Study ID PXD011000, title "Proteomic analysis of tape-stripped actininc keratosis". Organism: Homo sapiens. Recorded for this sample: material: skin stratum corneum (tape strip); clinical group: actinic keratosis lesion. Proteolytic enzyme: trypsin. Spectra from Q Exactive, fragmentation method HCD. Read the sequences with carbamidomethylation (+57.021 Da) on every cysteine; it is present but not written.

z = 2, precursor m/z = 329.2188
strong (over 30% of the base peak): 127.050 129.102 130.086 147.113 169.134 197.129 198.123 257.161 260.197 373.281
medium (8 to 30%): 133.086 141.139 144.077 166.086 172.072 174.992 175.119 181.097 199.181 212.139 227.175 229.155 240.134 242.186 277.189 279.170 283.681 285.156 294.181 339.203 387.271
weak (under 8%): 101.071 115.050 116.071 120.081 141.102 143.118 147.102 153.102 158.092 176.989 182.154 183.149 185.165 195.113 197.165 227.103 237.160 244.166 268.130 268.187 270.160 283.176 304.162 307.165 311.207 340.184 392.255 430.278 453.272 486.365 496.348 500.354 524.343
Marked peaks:
- b2, 115.050
- y1-H2O, 129.102
- y1-NH3, 130.086
- a3, 144.077
- y1, 147.113
- b3, 172.072
- y2-H2O, 242.186
- a4, 257.161
- y2, 260.197
- b4, 285.156
- y3, 373.281
- y4, 486.365
Candidate: GGGLIIK
Estimated confidence: probable
Modified residues: none; Elemental formula: C30H56N8O8; Theoretical neutral mass: 656.4221 Da; Mass error: +1.4 ppm; Intensity explained: 46%; Taxon: Homo sapiens; Observed mass: 656.423 Da